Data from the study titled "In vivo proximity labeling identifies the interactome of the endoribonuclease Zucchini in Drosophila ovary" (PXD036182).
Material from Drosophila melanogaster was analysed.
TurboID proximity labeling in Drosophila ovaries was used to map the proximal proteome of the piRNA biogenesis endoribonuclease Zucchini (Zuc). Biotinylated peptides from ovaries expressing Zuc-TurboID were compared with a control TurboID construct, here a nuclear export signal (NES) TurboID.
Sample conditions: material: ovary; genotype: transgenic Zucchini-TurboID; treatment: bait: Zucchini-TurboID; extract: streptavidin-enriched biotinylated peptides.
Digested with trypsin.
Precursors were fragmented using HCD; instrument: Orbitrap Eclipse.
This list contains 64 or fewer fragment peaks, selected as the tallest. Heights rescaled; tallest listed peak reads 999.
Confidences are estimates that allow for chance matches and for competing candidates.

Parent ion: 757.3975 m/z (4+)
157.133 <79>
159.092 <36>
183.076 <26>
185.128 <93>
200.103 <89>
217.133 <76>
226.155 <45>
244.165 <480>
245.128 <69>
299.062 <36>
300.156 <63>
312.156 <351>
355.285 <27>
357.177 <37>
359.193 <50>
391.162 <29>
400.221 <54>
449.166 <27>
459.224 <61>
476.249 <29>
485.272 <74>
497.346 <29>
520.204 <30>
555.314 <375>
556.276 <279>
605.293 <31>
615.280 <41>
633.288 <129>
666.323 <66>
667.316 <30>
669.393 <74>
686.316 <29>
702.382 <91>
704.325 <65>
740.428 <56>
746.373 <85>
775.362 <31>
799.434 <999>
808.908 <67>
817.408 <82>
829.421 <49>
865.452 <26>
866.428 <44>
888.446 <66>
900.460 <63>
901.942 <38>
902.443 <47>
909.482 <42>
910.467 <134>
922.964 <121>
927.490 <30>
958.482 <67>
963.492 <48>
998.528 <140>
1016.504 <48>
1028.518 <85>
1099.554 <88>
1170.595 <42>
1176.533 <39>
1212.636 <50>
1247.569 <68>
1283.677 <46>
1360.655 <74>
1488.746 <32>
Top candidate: IADGFELAAQC[+57.0215]AIKQLDAIAQPFPVDPK, confident
Modifications: carbamidomethylation on C11 | Intensity explained: 80% | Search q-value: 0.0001 | Observed mass: 3025.561 Da | Residues the ladder does not order: I1-A2, F5-E6, P24-V25, P27-K28
Annotation:
157.13  a2
185.13  b2
200.10  internal AQ
217.13  internal PF-CO
226.16  y2-H2O
244.17  y2
245.13  internal PF
300.16  b3
312.16  internal PVD
357.18  b4
359.19  y3
391.16  internal ADGF
400.22  y7²⁺
449.17  internal DGFE
459.22  internal FPVD
485.27  internal KQLD
555.31  y5
556.28  internal PFPVD
605.29  a6
615.28  b6-H2O
633.29  b6
702.38  y6
746.37  b7
799.43  y7
808.91  b15²⁺
817.41  b8
865.45  b16²⁺
888.45  b9
909.48  y8-H2O
910.47  y8-NH3
922.96  b17²⁺
927.49  y8
958.48  b18²⁺
998.53  y9
1016.50  b10
1176.53  b11
1247.57  b12
1360.66  b13
1488.75  b14